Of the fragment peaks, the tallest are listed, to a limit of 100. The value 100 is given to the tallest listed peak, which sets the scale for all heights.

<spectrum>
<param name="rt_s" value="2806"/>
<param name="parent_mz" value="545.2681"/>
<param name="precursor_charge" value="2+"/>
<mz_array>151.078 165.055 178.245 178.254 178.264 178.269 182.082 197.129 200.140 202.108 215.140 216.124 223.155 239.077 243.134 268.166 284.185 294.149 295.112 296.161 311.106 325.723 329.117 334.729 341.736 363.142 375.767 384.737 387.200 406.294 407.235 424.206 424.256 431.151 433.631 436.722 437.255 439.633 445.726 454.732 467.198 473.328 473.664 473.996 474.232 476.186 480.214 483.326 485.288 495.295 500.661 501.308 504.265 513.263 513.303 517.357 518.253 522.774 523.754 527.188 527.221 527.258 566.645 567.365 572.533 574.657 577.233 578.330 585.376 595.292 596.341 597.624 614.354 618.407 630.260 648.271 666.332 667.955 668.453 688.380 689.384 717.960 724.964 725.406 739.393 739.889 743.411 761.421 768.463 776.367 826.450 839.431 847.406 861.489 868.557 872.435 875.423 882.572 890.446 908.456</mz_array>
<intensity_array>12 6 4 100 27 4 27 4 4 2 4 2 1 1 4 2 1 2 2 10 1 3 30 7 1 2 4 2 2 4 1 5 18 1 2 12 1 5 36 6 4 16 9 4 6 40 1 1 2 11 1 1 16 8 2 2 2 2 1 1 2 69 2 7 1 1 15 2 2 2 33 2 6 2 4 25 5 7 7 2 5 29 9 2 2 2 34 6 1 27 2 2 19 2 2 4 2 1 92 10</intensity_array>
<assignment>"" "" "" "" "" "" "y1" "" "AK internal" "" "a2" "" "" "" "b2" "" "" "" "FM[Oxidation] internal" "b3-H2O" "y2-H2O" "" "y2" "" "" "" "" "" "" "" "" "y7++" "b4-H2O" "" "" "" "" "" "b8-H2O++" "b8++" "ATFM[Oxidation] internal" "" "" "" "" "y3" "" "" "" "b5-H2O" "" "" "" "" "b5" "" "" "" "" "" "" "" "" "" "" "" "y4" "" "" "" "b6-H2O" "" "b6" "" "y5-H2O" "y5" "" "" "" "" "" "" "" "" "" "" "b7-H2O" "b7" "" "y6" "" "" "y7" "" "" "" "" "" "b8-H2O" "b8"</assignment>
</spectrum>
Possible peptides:
1. EIAKATFM[Oxidation]Y (very strong, 99%)
Mods: oxidation on M8
Backbone bonds with an ion: 7 of 8
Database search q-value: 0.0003
Organism: Homo sapiens

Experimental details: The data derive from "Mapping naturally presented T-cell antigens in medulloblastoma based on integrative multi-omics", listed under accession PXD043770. The sample was sourced from Homo sapiens. The sample: material: brain tumor tissue; clinical group: medulloblastoma; extract: HLA class I immunoprecipitation (W6/32). Digestion: none; peptides measured without protease treatment. Instrument: Orbitrap Fusion Lumos; fragmentation: CID.